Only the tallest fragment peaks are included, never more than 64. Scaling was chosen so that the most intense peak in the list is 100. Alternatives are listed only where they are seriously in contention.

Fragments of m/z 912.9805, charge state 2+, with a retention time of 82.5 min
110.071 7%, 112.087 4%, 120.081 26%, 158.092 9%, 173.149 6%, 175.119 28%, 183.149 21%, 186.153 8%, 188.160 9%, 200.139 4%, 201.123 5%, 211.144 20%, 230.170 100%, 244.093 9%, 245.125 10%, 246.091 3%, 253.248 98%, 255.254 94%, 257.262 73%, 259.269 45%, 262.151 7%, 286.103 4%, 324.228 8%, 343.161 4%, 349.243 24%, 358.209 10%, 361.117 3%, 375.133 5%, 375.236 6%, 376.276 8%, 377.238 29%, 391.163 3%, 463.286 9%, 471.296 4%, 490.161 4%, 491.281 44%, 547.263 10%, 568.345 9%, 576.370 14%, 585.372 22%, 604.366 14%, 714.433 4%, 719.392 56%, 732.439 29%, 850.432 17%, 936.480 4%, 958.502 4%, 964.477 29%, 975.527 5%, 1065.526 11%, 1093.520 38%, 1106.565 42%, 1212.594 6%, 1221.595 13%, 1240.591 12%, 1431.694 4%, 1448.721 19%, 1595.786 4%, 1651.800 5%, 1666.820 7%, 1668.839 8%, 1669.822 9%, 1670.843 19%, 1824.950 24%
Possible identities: {"[TMT6plex]-FNIDMNEFPILSR": "99%"}
Modified residues: a TMT 6/10/11-plex tag on the N-terminus | Molecular formula: C80[13C]4H130N19[15N]O23S | Calculated monoisotopic mass: 1823.9443 Da | Mass error: +1.2 ppm | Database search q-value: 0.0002 | Precursor neutral mass: 1823.946 Da | Order not shown by the fragments: P9-I10
Annotation: 112.087 R-NH3 immonium | 120.081 F immonium | 158.092 y1-NH3 | 175.119 y1 | 183.149 int PI-CO | 201.123 int LS | 211.144 int PI | 230.170 cleaved tag | 244.093 int NE | 245.125 y2-NH3 | 246.091 int MN | 262.151 y2 | 324.228 int PIL | 343.161 int NID | 349.243 a1 | 358.209 y3-NH3 | 361.117 int DMN | 375.133 int MNE | 375.236 y3 | 377.238 b1 | 391.163 int NEF | 463.286 a2 | 471.296 y4-NH3 | 490.161 int DMNE | 491.281 b2 | 568.345 y5-NH3 | 576.370 a3 | 585.372 y5 | 604.366 b3 | 714.433 y6-H2O | 719.392 b4 | 732.439 y6 | 850.432 b5 | 936.480 a6 | 958.502 y8-NH3 | 964.477 b6 | 975.527 y8 | 1065.526 a7 | 1093.520 b7 | 1106.565 y9 | 1212.594 a8 | 1221.595 y10 | 1240.591 b8 | 1431.694 y12-NH3 | 1448.721 y12 | 1824.950 prec

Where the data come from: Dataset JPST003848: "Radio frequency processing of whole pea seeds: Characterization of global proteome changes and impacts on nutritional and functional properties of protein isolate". Material from Lathyrus oleraceus subsp. oleraceus was analysed. The sample: material: seed protein isolate. Cleaved with trypsin. Acquisition instrument: Q Exactive.